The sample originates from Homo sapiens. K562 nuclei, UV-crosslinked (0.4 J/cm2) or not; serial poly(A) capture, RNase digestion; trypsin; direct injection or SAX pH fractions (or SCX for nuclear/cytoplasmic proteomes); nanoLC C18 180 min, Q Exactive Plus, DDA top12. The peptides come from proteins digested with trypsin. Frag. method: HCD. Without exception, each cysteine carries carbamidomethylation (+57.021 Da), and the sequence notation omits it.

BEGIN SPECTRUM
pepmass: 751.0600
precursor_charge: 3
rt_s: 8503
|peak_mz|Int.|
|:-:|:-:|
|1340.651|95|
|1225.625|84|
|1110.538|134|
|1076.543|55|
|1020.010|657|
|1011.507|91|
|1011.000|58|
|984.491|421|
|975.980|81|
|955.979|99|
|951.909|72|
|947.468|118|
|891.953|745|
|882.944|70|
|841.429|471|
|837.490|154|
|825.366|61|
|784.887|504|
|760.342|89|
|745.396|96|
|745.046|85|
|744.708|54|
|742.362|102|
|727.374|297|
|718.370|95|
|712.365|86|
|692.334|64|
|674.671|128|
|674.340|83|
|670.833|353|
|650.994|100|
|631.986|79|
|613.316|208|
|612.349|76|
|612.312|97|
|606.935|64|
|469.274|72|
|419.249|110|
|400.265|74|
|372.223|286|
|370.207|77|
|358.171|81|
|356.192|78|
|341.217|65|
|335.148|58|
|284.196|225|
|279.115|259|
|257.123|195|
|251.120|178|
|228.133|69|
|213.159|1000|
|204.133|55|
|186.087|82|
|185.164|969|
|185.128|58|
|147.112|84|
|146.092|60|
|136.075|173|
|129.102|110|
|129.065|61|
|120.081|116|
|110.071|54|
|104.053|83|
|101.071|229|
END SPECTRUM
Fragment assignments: 101.07: Q immonium | 104.05: M immonium | 129.07: internal AG | 129.10: y1-H2O | 147.11: y1 | 185.13: internal LA | 185.16: a2 | 186.09: internal GQ | 213.16: b2 | 257.12: internal AGQ | 284.20: b3 | 341.22: b4 | 358.17: internal AGQT | 370.21: internal LAGQ | 400.27: y3 | 419.25: y7^2 | 469.27: b5 | 612.35: y5 | 613.32: y11^2 | 670.83: y12^2 | 718.37: y13-H2O^2 | 727.37: y13^2 | 784.89: y14^2 | 837.49: y7 | 841.43: y15^2 | 882.94: y16-H2O^2 | 891.95: y16^2 | 947.47: y17-NH3^2 | 955.98: y17^2 | 975.98: y18-NH3^2 | 984.49: y18^2 | 1011.00: y19-H2O^2 | 1011.51: y19-H2O^2 iso1 | 1020.01: y19^2 | 1076.54: y20^2 | 1225.63: y11 | 1340.65: y12
Candidate: VLAGQTLDIN[Deamidated]MAGEPKPDRPK
Probability: 99%
Could also be: none found
PTMs: deamidation on N10
Explained intensity: 75%
From protein: RNA-binding protein Raly (RALY, Q9UKM9)
Position in protein: 79-99
Species: Homo sapiens
Stretches of unproven order: M11-E14, P15-K16, P17-D18, R19-P20